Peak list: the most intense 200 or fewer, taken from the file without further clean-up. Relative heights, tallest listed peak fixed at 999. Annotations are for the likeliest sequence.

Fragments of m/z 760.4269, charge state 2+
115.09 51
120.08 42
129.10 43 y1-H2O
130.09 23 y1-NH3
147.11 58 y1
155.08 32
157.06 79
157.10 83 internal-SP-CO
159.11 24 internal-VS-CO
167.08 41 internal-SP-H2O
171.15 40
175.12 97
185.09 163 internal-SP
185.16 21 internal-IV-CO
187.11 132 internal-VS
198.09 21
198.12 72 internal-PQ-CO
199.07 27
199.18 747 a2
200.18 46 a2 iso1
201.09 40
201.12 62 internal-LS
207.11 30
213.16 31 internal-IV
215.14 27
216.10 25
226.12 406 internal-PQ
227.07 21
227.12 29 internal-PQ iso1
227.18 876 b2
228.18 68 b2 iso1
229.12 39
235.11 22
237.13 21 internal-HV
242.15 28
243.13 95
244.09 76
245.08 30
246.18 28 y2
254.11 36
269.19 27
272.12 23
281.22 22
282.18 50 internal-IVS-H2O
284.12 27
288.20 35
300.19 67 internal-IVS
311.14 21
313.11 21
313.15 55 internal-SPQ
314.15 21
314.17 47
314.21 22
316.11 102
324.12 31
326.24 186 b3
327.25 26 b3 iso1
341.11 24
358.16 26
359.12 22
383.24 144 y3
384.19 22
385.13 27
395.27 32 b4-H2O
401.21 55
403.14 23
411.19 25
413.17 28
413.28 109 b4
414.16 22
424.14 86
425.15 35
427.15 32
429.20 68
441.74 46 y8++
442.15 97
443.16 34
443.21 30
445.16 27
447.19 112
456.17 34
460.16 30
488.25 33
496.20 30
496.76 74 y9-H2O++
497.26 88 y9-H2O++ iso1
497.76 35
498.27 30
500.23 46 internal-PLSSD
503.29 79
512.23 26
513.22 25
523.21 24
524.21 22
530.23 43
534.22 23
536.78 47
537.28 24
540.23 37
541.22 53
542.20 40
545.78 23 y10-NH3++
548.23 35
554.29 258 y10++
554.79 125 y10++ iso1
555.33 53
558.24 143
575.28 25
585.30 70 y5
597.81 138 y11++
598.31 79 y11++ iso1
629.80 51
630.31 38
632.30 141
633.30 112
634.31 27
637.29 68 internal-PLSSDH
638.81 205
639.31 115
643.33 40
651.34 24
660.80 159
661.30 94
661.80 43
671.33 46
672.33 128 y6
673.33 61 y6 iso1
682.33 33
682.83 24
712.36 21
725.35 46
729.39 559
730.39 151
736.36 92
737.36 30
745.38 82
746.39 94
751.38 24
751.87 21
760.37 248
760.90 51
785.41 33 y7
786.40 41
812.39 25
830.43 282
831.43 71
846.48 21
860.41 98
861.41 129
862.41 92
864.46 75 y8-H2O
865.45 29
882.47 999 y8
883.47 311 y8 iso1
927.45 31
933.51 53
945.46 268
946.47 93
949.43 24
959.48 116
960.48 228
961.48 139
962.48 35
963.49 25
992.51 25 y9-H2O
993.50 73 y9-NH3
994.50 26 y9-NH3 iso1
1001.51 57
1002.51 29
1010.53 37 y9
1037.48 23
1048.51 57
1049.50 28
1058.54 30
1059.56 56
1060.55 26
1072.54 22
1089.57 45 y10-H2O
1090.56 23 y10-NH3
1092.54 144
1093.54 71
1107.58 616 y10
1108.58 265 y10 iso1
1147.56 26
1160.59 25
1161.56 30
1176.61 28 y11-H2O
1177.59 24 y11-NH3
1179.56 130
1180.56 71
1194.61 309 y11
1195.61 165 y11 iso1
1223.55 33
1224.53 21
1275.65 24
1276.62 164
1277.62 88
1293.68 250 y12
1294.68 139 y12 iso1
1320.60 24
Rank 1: IIVSPQPLSSDHVK 0.99
Formula: C68H114N18O21 | Monoisotopic mass: 1518.8406 Da | Precursor mass error: -0.9 ppm | Intensity explained: 49% | Bonds covered: 11 of 13 | Order not fixed by the main ion series: S10-D11
Probably co-isolated: EDNTVVDIGSSPER/2 at m/z 759.36, with y1 (175.12); b2 (245.08); b3 (359.12); y3 (401.21); b4 (460.16); y5 (575.28); y6 (632.30); y7 (745.38); y8 (860.41); y9 (959.48); y10 (1058.54)

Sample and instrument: Sample details: run type: standard. Fragmented using HCD. Sample: chemically synthesised peptides.